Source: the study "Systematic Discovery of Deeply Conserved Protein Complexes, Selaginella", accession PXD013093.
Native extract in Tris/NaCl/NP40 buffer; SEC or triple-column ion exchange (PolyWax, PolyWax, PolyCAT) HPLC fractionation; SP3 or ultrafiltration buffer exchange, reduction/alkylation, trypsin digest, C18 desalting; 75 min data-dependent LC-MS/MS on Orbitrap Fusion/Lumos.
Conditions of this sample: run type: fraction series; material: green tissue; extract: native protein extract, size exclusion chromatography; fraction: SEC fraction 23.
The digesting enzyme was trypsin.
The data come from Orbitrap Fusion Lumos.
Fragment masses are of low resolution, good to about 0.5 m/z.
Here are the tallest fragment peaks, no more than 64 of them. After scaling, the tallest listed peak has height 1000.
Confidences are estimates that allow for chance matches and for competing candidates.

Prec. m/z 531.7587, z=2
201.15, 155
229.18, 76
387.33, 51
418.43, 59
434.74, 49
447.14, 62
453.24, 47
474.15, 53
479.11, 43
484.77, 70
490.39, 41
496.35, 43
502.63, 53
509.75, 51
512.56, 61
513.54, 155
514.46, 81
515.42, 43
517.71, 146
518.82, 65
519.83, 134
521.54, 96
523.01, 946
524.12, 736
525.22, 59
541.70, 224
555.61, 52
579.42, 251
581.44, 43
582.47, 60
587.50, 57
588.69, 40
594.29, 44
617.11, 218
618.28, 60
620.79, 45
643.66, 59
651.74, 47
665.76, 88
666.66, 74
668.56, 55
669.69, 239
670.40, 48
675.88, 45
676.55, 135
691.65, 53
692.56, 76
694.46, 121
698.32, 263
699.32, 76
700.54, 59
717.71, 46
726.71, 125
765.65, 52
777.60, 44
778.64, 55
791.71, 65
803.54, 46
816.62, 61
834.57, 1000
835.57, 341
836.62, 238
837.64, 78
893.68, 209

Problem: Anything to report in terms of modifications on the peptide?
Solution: No, nothing to report.

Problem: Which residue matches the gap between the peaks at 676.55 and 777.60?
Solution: The gap comes to 101.05. The residue that fits is threonine (T), residue mass 101.05.

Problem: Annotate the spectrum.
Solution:
- 490.39: y4
- 676.55: y5
- 777.60: y6
- 834.57: y7
- 229.18: b2
- 387.33: b4
- 803.54: b7
- 670.40: b6-H2O
- 201.15: a2
- 523.01: p-H2O++
- 835.57: y7 iso1

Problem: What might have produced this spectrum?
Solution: DIGTWDDLK (prob. 99%)